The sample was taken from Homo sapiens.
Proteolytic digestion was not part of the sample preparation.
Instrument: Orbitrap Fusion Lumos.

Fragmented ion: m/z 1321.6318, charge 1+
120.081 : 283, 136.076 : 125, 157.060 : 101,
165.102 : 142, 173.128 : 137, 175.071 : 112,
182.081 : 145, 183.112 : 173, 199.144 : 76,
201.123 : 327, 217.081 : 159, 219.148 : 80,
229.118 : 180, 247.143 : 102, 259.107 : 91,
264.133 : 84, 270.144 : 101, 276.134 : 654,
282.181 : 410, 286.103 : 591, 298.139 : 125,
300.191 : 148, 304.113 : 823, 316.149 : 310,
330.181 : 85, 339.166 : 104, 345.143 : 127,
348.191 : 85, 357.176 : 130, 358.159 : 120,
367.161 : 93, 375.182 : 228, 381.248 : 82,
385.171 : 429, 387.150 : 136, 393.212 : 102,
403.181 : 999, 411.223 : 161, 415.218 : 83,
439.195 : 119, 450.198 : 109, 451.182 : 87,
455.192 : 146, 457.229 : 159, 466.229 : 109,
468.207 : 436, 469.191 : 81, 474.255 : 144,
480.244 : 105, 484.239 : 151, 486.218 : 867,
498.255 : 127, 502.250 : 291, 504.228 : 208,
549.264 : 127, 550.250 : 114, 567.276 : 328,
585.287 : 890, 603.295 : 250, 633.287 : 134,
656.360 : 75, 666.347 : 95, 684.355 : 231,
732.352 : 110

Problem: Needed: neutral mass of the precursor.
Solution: That works out to 1320.625 Da: (m/z − 1.00728) × 1.

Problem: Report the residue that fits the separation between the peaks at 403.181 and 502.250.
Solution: The step is 99.069; valine (V) has residue mass 99.068 and matches it.

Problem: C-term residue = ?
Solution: It is tyrosine (Y).

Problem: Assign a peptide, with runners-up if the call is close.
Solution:
* SSEVVTVFQYY (99%)

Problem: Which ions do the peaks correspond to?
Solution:
y1: 182.081
y2: 345.143
b2: 175.071
b3: 304.113
b4: 403.181
b5: 502.250
b6: 603.295
y3-18: 455.192
b5-18: 484.239
b6-18: 585.287
b7-18: 684.355
a5: 474.255
internal VVT-18: 282.181
internal SEV-18: 298.139
internal VVT: 300.191
internal SEV: 316.149
internal TVF-18: 330.181
internal TVF: 348.191
internal SEVV: 415.218
internal FQY: 439.195
immonium F: 120.081
immonium Y: 136.076

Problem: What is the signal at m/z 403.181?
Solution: The peak at m/z 403.181 is the ion b4, which here means the first 4 residues (SSEV), charge 1+.